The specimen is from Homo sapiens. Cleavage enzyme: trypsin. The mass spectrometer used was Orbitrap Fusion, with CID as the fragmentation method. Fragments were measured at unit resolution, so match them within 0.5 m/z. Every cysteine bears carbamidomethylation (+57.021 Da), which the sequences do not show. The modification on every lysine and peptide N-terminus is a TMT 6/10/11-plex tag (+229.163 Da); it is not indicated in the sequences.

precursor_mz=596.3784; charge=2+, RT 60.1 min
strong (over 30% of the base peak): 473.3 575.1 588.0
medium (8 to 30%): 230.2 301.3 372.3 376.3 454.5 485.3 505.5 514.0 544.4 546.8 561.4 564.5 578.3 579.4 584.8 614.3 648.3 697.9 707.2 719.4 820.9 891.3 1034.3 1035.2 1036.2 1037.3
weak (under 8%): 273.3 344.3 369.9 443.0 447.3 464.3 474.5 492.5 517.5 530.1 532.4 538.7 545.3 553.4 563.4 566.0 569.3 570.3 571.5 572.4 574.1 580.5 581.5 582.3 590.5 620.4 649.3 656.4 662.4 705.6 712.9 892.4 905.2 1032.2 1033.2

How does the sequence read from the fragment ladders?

The neutral mass is 1190.742 Da for the 2+ precursor at m/z 596.3784.

We read the y series from the C-terminus, starting from water plus a proton (19.018):
y1 376.3: +357.3 = K(+229.16)
y2 473.3: +97.0 = P
y3 544.4: +71.1 = A
What is left from the last y ion to MH+: 647.3 = an unassigned stretch

b ladder from the N-terminus, baseline proton = 1.007:
b1 301.3: +300.3 = A with the terminal +229.16
b2 372.3: +71.0 = A
b3 485.3: +113.0 = L/I
b4 648.3: +163.0 = Y
b5 719.4: +71.1 = A
Spacing between the final b ion and MH+ minus water: 454.3 = a gap that could be K(+229.16) + P

So the match is AALYAPK, and its mass works out to 1190.743 Da. The ladders do not distinguish L from I.

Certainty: very high, 99%
Peaks accounted for:
- y1, 376.3
- y2, 473.3
- y3, 544.4
- b1, 301.3
- b2, 372.3
- b3, 485.3
- b4, 648.3
- b5, 719.4
- a1, 273.3
- a2, 344.3
- a4, 620.4
- y2 isotope, 474.5
- y3 isotope, 545.3
- b4 isotope, 649.3